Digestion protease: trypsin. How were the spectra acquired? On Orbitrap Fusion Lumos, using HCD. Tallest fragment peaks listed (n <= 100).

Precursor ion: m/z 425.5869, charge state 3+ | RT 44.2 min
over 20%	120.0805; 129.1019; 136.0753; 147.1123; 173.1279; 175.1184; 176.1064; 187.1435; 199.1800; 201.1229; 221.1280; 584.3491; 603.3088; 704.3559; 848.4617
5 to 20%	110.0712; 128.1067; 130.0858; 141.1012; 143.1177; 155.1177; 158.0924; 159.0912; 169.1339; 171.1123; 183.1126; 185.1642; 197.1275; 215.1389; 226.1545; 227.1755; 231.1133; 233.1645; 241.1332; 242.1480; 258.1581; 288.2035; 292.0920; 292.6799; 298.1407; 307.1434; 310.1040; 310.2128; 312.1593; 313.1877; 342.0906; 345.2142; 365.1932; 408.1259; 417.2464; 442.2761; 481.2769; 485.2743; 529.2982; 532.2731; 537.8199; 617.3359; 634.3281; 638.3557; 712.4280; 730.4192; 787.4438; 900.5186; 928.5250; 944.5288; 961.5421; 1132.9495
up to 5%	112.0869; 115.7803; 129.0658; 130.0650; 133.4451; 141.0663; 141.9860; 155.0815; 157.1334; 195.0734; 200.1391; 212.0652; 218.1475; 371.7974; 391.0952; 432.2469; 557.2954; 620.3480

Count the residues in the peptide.
11 residues in total.

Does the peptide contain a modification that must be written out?
None.

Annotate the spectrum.
173.1279,a2
129.1019,y1-H2O
201.1229,b2
848.4617,y7
147.1123,y1
136.0753,imm(Y)
961.5421,y8
130.0858,y1-NH3
537.8199,y9++
481.2769,y8++
183.1126,b2-H2O
944.5288,y8-NH3
345.2142,y3
529.2982,y5
432.2469,y4
112.0869,imm(R-NH3)

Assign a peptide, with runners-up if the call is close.
TVILYRPSPTK (0.99)
Probably co-isolated: FTADELR (2+), giving y1 175.1184, y2 288.2035, y3 417.2464, y4 532.2731, y5 603.3088, y6 704.3559